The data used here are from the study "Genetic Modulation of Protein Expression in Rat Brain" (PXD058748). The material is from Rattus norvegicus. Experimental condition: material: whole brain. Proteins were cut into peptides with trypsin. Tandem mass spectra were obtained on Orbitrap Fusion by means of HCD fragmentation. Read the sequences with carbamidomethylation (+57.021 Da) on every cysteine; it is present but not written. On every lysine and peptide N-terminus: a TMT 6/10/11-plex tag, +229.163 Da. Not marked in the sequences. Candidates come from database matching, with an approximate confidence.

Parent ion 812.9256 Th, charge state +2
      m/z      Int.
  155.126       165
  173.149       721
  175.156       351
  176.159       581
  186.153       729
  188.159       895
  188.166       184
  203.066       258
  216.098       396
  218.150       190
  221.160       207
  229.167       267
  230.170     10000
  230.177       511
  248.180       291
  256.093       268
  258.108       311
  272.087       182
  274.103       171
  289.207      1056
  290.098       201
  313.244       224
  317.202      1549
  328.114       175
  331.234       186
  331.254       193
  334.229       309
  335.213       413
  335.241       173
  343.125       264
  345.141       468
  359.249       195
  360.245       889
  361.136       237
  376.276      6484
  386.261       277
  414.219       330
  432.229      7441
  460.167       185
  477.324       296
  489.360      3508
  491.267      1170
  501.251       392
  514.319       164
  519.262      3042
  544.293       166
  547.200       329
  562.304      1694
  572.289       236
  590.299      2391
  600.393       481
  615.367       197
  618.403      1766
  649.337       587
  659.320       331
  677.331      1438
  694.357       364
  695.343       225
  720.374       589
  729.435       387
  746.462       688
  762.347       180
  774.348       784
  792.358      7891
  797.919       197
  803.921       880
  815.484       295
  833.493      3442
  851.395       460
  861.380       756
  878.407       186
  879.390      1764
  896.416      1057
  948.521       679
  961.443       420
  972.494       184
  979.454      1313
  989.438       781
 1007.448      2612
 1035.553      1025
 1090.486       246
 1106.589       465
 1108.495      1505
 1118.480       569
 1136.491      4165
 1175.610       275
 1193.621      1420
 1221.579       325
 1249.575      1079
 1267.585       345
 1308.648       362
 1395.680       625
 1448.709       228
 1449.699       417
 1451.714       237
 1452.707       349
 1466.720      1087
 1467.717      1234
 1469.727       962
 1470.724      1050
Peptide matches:
#1 SDSASDSQEIK	99%
Formula: C61[13C]8H115N15[15N]2O27
Theoretical neutral mass: 1623.8357 Da
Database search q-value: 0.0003
Protein match: Glycylpeptide N-tetradecanoyltransferase (Nmt2, A0A8I5ZLL5)
Species: Rattus norvegicus
Precursor neutral mass: 1623.837 Da
Order taken from the database: none
Identified fragments:
203.07	int. DS
216.10	int. SQ
230.17	whole tag
256.09	int. DSA-H2O
258.11	int. QE
272.09	int. SDS-H2O
274.10	int. DSA
289.21	a1
290.10	int. SDS
317.20	b1
345.14	int. SQE
359.25	y1-NH3
361.14	int. DSAS
376.28	y1
414.22	b2-H2O
432.23	b2
460.17	int. DSQE
489.36	y2
491.27	a3
501.25	b3-H2O
519.26	b3
562.30	a4
572.29	b4-H2O
590.30	b4
600.39	y3-H2O
618.40	y3
649.34	a5
659.32	b5-H2O
677.33	b5
729.44	y4-NH3
746.46	y4
774.35	b6-H2O
792.36	b6
803.92	precursor-H2O^2
815.48	y5-H2O
833.49	y5
851.40	a7
861.38	b7-H2O
879.39	b7
948.52	y6
979.45	a8
989.44	b8-H2O
1007.45	b8
1035.55	y7
1106.59	y8
1108.50	a9
1118.48	b9-H2O
1136.49	b9
1175.61	y9-H2O
1193.62	y9
1221.58	a10
1249.58	b10
1308.65	y10